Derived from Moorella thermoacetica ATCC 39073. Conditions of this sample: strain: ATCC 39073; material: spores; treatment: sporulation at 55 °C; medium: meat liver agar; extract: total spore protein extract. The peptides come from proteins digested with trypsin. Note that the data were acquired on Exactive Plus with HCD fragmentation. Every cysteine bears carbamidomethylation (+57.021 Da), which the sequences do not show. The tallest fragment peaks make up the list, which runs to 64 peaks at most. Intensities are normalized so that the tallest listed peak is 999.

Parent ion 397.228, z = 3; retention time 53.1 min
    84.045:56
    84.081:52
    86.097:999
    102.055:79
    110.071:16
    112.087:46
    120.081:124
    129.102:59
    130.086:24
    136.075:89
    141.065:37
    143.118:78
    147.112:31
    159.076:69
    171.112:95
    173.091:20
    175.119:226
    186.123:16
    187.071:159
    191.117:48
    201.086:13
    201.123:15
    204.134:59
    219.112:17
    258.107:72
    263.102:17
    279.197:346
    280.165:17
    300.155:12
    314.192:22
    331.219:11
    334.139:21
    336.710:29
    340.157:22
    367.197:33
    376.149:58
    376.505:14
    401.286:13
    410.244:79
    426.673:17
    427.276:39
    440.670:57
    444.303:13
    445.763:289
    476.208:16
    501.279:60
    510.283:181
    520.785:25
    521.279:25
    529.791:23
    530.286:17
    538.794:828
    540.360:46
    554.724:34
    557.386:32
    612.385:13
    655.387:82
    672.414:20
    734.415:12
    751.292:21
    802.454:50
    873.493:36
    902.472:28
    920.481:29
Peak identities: immonium L/I = 86.10, y(9)++ = 538.79, y(4)++ = 279.20, y(7)++ = 445.76, y(1) = 175.12, y(8)++ = 510.28, int GE = 187.07, immonium F = 120.08, b(2) = 171.11, y(5)-NH3 = 655.39, immonium E = 102.06, y(6)++ = 410.24, a(2) = 143.12, int GEA = 258.11, int GE-CO = 159.08, y(8)-H2O++ = 501.28, immonium E-H2O = 84.05, y(6)-NH3 = 802.45, int AF-CO = 191.12, y(4)-NH3 = 540.36, immonium R-NH3 = 112.09, y(3)-NH3 = 427.28, y(7)-NH3 = 873.49, y(4) = 557.39, y(5)++ = 336.71, y(9)-H2O++ = 529.79, y(2)-NH3 = 314.19, int AFD = 334.14, y(5) = 672.41, int EA-CO = 173.09, int AF = 219.11, int FD = 263.10, y(9)-NH3++ = 530.29, int EA = 201.09, y(3) = 444.30, b(3) = 300.16, y(2) = 331.22
Match: LGEAFDLLRR
Conf.: firm, 99%
Not ruled out: n/a
PTMs: none
Molecular formula: C53H88N16O15
Calculated monoisotopic mass: 1188.6615 Da
Explained intensity: 84%
Cleavages seen: 9 of 9
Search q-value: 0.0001
Neutral mass: 1188.662 Da
Order taken from the database: none